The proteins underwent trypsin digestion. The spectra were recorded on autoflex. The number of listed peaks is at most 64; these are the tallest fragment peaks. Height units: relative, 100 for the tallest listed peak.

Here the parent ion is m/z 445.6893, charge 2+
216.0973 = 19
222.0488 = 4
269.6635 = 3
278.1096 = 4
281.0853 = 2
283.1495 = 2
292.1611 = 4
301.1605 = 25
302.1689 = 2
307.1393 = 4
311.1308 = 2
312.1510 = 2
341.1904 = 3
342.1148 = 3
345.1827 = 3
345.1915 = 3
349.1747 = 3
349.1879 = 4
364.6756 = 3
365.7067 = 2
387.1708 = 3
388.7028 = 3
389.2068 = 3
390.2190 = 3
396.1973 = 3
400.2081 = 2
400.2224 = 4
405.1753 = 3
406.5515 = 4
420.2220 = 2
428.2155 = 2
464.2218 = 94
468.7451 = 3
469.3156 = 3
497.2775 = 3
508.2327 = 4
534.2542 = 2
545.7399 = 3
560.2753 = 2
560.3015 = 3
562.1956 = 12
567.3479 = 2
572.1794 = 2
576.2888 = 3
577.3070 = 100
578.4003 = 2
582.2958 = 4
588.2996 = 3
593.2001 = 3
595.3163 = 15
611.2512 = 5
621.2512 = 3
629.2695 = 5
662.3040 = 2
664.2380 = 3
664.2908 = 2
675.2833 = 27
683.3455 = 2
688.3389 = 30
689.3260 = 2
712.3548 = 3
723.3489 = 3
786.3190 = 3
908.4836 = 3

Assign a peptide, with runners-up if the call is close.
SQIYGS(+79.97)R
Certainty: firm, 98%
Not ruled out: none close

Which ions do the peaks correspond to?
342.11 = y2, 562.20 = y4, 675.28 = y5, 216.10 = b2, 301.16 = y3-H3PO4, 464.22 = y4-H3PO4, 577.31 = y5-H3PO4, 786.32 = y6-NH3, 312.15 = b3-NH3

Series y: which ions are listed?
y2, y4 and y5.

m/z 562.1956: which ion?
The ion y4 gives the peak at m/z 562.1956; it corresponds to the last 4 residues (YGSR), charge 1+.

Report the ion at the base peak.
m/z 577.3070 is labelled y5-H3PO4, which refers to the last 5 residues (IYGSR), charge 1+ after loss of phosphoric acid.